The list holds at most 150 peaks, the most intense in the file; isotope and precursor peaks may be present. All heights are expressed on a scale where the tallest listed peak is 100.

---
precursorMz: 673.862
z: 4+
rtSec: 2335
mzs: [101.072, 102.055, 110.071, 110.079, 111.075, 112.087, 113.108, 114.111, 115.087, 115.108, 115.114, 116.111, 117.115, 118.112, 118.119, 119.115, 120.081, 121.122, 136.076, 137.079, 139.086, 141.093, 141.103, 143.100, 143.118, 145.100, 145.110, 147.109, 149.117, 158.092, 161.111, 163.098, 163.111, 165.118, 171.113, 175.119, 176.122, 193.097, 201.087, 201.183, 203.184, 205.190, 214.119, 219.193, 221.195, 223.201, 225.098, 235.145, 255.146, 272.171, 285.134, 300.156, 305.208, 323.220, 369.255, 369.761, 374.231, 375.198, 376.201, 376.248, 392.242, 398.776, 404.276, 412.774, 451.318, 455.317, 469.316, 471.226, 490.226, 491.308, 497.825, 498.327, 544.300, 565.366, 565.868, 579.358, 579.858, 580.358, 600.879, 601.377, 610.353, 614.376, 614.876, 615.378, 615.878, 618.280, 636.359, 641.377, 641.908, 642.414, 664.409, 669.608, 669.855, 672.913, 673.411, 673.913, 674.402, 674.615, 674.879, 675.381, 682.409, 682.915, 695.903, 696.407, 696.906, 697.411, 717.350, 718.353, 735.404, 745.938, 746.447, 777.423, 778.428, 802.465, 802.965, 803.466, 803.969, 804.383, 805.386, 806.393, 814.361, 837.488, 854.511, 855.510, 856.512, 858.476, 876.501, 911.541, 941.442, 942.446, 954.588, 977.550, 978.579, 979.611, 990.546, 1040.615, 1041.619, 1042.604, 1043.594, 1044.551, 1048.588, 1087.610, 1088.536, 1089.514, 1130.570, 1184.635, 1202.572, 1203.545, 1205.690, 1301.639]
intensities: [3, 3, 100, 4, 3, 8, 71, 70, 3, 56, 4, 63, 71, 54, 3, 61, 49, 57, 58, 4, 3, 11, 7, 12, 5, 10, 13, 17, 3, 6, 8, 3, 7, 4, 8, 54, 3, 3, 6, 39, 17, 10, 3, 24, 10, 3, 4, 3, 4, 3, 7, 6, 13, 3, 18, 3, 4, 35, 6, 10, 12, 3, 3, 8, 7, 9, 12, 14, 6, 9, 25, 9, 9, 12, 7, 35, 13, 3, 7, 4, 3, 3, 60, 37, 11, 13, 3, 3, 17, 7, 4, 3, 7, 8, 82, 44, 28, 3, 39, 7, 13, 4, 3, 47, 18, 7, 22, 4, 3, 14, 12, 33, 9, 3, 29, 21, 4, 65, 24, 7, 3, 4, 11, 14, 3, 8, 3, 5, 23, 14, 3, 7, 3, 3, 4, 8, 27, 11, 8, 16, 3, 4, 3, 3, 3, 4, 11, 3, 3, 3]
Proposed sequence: (+304.21)-K(+304.21)SLGYAYVNFHSVQDAER
Assignment confidence: secure
Lower-ranked matches: none found
Bonds covered: 16 of 17
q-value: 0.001
Peak assignments:
imm(H): 110.071
reporter: 117.115
reporter: 113.108
reporter: 114.111
y7: 804.383
reporter: 116.111
reporter: 119.115
b6^2+: 614.876
imm(Y): 136.076
reporter: 121.122
reporter: 115.108
y1: 175.119
reporter: 118.112
b7^2+: 696.407
b6^2+ iso1: 615.378
b5^2+: 579.358
y3: 375.198
b9^2+: 802.965
b4^2+: 497.825
y7 iso1: 805.386
y8: 941.442
y6: 717.350
b9^2+ iso1: 803.466
b1^2+: 369.255
b7^2+ iso1: 696.906
y8^2+: 471.226
b8^2+: 745.938
y8 iso1: 942.446
b5^2+ iso1: 579.858
y5: 618.280
b3^2+: 469.316
b6^2+ iso2: 615.878
b4^2+ iso1: 498.327
b2^2+: 412.774
imm(R-NH3): 112.087
internal LG: 171.113
b7^2+ iso2: 697.411
p-NH3^4+ iso1: 669.855
internal FH: 285.134
y7 iso2: 806.393
y1-NH3: 158.092
y4: 490.226
internal AE: 201.087
y3 iso1: 376.201
internal LG-CO: 143.118
b9^2+ iso2: 803.969
reporter: 115.114
y6 iso1: 718.353
internal HS: 225.098
imm(Y) iso1: 137.079
b5^2+ iso2: 580.358
imm(E): 102.055
p-NH3^4+: 669.608
reporter: 118.119
internal VN: 214.119
imm(Q): 101.072
y1 iso1: 176.122
b10^2+: 876.501
imm(H) iso1: 111.075

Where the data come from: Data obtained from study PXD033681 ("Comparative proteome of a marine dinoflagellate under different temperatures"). Taxon: Prorocentrum donghaiense. Conditions of this sample: material: cells; medium: K medium in filtered seawater (30 psu); itraq mix: 19, 22, 25 and 28 °C, two biological replicates each. Proteolysis was carried out with trypsin. Setup: Q Exactive, HCD.